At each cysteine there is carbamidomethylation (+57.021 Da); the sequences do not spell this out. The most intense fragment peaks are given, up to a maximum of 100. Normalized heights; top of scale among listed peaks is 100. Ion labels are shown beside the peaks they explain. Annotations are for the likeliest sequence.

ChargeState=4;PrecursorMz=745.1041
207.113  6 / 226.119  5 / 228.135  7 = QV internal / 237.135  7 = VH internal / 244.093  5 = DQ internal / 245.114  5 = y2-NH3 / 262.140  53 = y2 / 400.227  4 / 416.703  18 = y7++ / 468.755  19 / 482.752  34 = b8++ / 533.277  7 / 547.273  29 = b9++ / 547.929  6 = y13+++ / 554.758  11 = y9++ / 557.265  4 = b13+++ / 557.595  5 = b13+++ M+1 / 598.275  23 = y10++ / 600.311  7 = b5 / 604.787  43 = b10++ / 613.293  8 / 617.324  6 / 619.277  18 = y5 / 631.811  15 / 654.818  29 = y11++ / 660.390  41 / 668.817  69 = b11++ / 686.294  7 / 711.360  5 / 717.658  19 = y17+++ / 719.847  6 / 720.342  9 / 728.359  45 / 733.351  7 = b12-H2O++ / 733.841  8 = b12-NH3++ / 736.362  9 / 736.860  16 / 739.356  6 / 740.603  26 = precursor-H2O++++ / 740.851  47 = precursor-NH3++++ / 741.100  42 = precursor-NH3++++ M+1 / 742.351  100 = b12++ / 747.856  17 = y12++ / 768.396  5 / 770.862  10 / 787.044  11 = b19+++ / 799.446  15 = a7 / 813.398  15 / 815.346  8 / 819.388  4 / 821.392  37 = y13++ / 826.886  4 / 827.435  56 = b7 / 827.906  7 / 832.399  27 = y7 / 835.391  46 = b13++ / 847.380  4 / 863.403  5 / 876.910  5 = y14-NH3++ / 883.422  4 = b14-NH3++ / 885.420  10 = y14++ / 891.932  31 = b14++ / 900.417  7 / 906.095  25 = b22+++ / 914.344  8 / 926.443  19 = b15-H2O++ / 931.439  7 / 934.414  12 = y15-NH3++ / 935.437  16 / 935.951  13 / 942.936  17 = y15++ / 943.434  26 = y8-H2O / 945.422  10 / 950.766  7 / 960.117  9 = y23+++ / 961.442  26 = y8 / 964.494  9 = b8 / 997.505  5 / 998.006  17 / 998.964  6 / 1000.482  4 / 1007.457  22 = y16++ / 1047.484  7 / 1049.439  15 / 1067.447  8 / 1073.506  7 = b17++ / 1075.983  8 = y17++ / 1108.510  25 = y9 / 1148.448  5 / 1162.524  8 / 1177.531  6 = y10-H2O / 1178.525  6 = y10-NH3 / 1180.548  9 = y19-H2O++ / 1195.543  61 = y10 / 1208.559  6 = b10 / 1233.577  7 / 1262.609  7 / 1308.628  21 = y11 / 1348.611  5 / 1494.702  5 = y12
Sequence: VSQREQVHEDQFWLSFEGRPMEDK - 99%
Modifications: none
Theoretical neutral mass: 2976.3825 Da
Error: +1.6 ppm
Cleavages seen: 15 of 23
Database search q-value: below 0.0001
Source protein: Ubiquitin-like protein ISG15 (Isg15, Q64339)
Position in protein: 109-132
Taxon: Mus musculus
Stretches of unproven order: S2-E5, Q6-V7, G18-R19, P20-E22, D23-K24

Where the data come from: The origin of the sample is Mus musculus. The sample: material: primary hepatocytes; genotype: liver-specific Cluh knockout. The sample was digested using trypsin. Fragment spectra were generated by HCD and measured on Q Exactive.